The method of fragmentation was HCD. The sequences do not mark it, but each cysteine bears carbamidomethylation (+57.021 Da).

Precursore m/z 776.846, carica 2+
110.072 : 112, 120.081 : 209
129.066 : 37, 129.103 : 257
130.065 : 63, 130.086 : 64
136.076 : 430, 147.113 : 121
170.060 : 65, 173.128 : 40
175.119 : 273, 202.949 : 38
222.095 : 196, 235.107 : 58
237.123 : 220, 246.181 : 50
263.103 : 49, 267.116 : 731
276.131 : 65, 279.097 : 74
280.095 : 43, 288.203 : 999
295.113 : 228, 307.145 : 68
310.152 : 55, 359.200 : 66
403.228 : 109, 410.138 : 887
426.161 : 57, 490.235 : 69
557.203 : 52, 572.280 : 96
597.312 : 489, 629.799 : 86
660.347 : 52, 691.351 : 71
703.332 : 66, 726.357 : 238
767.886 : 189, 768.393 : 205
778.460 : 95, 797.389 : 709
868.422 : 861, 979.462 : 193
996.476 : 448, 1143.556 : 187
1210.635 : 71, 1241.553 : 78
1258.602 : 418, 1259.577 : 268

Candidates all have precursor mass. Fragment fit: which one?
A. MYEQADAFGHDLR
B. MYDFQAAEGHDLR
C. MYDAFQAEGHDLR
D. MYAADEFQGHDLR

It is B, MYDFQAAEGHDLR.

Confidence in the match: 99%
What each peak is: y2 = 288.203 | b3 = 410.138 | y8 = 868.422 | a2 = 267.116 | y7 = 797.389 | y5 = 597.312 | y9 = 996.476 | immonium Y = 136.076 | y11 = 1258.602 | y1 = 175.119 | y6 = 726.357 | b2 = 295.113 | immonium F = 120.081 | y9-NH3 = 979.462 | y10 = 1143.556 | immonium H = 110.072 | y3 = 403.228 | y10^2 = 572.280 | y11^2 = 629.799 | y11-NH3 = 1241.553 | internal-YD = 279.097 | y9-NH3^2 = 490.235 | internal-DF-CO = 235.107 | b4 = 557.203 | internal-DF = 263.103